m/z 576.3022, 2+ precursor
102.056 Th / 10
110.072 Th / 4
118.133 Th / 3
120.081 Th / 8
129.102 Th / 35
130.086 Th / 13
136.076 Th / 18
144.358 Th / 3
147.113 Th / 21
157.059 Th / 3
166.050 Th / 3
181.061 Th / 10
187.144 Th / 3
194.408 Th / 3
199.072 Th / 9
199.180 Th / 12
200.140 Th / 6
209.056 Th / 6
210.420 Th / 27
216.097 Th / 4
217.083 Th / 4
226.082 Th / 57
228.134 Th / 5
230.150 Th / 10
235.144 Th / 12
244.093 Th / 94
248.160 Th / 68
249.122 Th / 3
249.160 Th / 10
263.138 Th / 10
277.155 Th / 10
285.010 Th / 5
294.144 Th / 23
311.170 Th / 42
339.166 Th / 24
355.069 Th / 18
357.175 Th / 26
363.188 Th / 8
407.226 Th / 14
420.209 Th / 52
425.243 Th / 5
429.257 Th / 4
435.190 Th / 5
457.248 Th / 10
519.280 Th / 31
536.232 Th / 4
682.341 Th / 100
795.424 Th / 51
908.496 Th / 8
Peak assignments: 102.056 -> a1, 129.102 -> y1-H2O, 130.086 -> y1-NH3, 136.076 -> immonium Y, 147.113 -> y1, 199.072 -> int. DT-H2O, 200.140 -> int. NI-CO, 216.097 -> a2, 217.083 -> int. DT, 226.082 -> b2-H2O, 228.134 -> int. NI, 230.150 -> y2-H2O, 235.144 -> int. YV-CO, 244.093 -> b2, 248.160 -> y2, 249.160 -> int. IY-CO, 263.138 -> int. YV, 277.155 -> int. IY, 339.166 -> b3-H2O, 357.175 -> b3, 363.188 -> y3, 420.209 -> y4, 435.190 -> int. YVGD, 519.280 -> y5, 682.341 -> y6, 795.424 -> y7
Sequences that fit:
1. ENIIYVGDTK: near certain
Modifications: none
Molecular formula: C51H82N12O18
Theoretical neutral mass: 1150.5870 Da
Precursor mass error: +2.5 ppm
Share of listed intensity explained: 76%
Bond coverage: 8 of 9

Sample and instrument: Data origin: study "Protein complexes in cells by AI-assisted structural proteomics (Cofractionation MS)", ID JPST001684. The sample originates from Bacillus subtilis subsp. subtilis str. 168. Sample details: strain: 168. Cleavage enzyme: trypsin. Measured on Q Exactive.